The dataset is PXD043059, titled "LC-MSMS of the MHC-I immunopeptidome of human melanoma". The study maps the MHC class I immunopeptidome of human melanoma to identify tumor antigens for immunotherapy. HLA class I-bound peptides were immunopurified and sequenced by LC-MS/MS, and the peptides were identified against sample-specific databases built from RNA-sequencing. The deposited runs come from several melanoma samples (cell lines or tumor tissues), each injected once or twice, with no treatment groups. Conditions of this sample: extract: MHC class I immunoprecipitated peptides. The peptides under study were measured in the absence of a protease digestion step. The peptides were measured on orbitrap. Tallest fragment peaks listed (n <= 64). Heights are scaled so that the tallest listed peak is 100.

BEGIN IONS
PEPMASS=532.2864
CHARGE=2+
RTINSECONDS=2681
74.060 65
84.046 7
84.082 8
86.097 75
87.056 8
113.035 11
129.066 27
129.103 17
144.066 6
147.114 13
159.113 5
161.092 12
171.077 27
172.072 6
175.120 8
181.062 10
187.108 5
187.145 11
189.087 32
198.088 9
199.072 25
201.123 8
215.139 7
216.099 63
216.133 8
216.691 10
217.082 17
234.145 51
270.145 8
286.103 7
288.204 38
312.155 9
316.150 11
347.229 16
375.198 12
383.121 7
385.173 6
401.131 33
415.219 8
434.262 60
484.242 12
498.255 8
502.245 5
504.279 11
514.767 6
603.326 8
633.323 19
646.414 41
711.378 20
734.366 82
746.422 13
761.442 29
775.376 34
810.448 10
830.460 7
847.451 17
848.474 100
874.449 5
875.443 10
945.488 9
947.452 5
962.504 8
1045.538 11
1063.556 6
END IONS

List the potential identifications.
TNSDIVSISK 99%

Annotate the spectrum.
a_1 74.060, Imm-K-NH3 84.082, Imm-L/I 86.097, Imm-N 87.056, y_1-H2O 129.103, y_1 147.114, VS-CO internal 159.113, VS internal 187.108, b_2-H2O 198.088, b_2-NH3 199.072, SI internal 201.123, b_2 216.099, y_2-H2O 216.133, y_2 234.145, b_3-NH3 286.103, SDI internal 316.150, y_3 347.229, b_4-NH3 401.131, SDIV internal 415.219, y_4 434.262, y_6 646.414, y_7 761.442, y_8-H2O 830.460, y_8 848.474, y_9-NH3 945.488